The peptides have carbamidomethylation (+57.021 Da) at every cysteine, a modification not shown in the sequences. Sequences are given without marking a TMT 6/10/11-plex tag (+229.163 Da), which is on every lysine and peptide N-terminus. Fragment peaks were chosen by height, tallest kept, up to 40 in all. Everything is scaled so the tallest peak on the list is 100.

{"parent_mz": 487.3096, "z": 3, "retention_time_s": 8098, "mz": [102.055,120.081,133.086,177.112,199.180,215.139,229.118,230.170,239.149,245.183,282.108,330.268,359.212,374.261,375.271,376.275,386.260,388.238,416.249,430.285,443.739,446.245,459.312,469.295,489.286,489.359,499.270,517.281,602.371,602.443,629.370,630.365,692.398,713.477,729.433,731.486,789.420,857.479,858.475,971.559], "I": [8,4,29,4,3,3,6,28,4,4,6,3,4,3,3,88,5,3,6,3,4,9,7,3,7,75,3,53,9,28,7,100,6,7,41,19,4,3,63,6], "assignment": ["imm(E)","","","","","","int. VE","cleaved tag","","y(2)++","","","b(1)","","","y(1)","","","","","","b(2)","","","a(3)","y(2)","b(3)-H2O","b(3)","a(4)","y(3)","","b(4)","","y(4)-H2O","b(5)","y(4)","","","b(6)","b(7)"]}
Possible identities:
#1 Q(deam)SALVELLK [0.99]
Mods: deamidation on Q1
Calculated monoisotopic mass: 1458.9063 Da
Matched intensity: 83%
Bond coverage: 8 of 8
Organism: Felis catus
Stretches of unproven order: none

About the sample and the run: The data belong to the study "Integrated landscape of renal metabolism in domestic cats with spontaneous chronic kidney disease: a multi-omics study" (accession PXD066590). Taxon: Felis catus. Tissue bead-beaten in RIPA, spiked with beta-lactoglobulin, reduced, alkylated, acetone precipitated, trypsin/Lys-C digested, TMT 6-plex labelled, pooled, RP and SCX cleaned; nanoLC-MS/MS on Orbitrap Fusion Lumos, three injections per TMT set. Sample details: material: kidney medulla. The digest was prepared with trypsin. Data acquired on Orbitrap Fusion Lumos.